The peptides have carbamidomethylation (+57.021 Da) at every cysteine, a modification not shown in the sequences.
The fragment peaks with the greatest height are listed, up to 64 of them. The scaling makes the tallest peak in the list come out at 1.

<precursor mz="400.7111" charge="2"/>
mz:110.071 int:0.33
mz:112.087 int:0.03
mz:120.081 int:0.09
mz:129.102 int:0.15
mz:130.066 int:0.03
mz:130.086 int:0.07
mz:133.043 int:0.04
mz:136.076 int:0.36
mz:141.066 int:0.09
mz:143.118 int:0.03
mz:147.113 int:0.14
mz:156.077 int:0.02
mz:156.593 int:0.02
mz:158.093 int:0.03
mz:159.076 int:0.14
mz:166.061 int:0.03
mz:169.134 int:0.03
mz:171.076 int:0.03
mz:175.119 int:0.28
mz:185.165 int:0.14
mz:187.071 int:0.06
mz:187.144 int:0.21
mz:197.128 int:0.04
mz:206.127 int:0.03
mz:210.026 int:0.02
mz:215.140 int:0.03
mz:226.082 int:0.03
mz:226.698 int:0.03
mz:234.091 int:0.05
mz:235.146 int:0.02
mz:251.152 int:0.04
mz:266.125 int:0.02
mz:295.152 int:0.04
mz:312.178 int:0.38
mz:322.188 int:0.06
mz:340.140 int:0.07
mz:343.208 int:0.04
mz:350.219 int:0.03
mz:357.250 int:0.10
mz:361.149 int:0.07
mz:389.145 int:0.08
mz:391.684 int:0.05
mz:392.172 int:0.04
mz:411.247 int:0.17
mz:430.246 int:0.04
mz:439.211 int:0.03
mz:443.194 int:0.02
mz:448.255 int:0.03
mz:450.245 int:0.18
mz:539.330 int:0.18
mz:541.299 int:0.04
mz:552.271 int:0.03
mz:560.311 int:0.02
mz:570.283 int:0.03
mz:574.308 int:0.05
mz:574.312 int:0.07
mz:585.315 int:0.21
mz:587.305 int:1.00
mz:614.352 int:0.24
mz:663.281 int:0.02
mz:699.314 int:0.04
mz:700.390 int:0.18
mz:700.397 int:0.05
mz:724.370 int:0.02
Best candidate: GEGAEPLK, probability 70%; or another sequence or form, probability 30%
Fragment assignments: 147.113: y1; 357.250: y3; 614.352: y6; 187.071: b2; 129.102: y1-H2O; 130.086: y1-NH3; 226.082: b3-H2O; 159.076: a2

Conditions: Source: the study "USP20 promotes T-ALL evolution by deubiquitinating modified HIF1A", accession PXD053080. The biological material was derived from Homo sapiens. Recorded for this sample: material: cell lysate immunoprecipitate; genotype: USP20-Flag overexpression; treatment: anti-Flag (USP20-Flag) pull-down. The digestion used trypsin. Data were collected on Orbitrap Exploris 480. Charge deconvolution was applied to those fragments whose charge was readable.